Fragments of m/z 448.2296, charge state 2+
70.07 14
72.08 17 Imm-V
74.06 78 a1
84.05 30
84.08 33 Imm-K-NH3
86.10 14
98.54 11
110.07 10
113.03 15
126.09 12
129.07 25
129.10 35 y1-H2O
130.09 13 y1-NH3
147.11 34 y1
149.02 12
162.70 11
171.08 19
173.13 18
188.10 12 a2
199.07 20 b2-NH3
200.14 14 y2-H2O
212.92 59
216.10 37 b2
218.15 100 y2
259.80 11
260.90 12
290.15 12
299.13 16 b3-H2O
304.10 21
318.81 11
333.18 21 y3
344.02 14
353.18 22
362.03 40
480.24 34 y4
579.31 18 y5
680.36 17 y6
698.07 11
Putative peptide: TNTVFDAK
How sure: 0.99
Competing matches: none close
Mods: none
Molecular formula: C39H62N10O14
Precursor mass error: -0.1 ppm
Intensity explained: 55%
Bonds covered: 6 of 7
Protein match: Heat shock cognate 71 kDa protein (HSPA8, P11142)
Precursor neutral mass: 894.445 Da
Cleavage: one end was not made by the enzyme
Residues whose order the peaks leave open: T1-N2

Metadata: The biological material was derived from Homo sapiens. Recorded for this sample: strain: SGBS; material: differentiating adipocytes (cells); treatment: adipogenic differentiation; extract: acetyl-lysine immunoaffinity enriched peptides. Digest: trypsin. The instrument used was Q Exactive HF.